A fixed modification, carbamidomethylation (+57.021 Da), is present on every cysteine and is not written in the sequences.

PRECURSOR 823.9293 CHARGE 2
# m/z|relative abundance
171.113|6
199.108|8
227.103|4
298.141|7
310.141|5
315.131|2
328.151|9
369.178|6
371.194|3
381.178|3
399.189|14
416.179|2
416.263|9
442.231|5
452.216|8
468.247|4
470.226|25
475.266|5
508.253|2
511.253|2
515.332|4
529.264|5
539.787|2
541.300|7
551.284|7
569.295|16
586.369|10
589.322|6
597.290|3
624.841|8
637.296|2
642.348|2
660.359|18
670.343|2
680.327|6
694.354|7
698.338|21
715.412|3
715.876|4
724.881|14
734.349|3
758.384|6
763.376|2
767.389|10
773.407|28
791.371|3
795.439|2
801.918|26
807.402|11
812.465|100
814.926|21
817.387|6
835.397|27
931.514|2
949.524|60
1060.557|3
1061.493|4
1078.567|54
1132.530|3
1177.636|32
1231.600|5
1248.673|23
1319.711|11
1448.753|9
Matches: {"TPEAAVEHPEAVRQL": "firm"}
Calculated monoisotopic mass: 1645.8424 Da
Error: +1.0 ppm
Matched intensity: 92%
Precursor neutral mass: 1645.844 Da
Residues whose order the peaks leave open: none
Assignments: 416.263 [y3], 515.332 [y4], 586.369 [y5], 715.412 [y6], 812.465 [y7], 949.524 [y8], 475.266 [y8^2], 1078.567 [y9], 539.787 [y9^2], 1177.636 [y10], 589.322 [y10^2], 1248.673 [y11], 624.841 [y11^2], 1319.711 [y12], 660.359 [y12^2], 1448.753 [y13], 724.881 [y13^2], 773.407 [y14^2], 199.108 [b2], 328.151 [b3], 399.189 [b4], 470.226 [b5], 569.295 [b6], 698.338 [b7], 835.397 [b8], 1061.493 [b10], 1132.530 [b11], 1231.600 [b12], 694.354 [b13^2], 758.384 [b14^2], 795.439 [y7-NH3], 931.514 [y8-H2O], 1060.557 [y9-H2O], 715.876 [y13-H2O^2], 310.141 [b3-H2O], 381.178 [b4-H2O], 452.216 [b5-H2O], 551.284 [b6-H2O], 680.327 [b7-H2O], 817.387 [b8-H2O], 171.113 [a2], 371.194 [a4], 442.231 [a5], 541.300 [a6], 670.343 [a7], 807.402 [a8], 814.926 [parent-H2O^2], 227.103 [int. PE], 298.141 [int. PEA], 369.178 [int. PEAA], 468.247 [int. PEAAV], 597.290 [int. PEAAVE]

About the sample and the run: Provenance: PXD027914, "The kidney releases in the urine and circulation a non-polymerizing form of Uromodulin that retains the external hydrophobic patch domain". Sample from Homo sapiens. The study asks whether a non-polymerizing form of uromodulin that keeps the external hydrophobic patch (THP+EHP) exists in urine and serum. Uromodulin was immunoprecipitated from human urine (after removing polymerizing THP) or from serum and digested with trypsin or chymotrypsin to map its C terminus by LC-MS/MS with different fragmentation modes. Recorded for this sample: method: Orbitrap Fusion Lumos, chymotrypsin digest, EThcD. Protease for the digest: chymotrypsin. The method of fragmentation was HCD.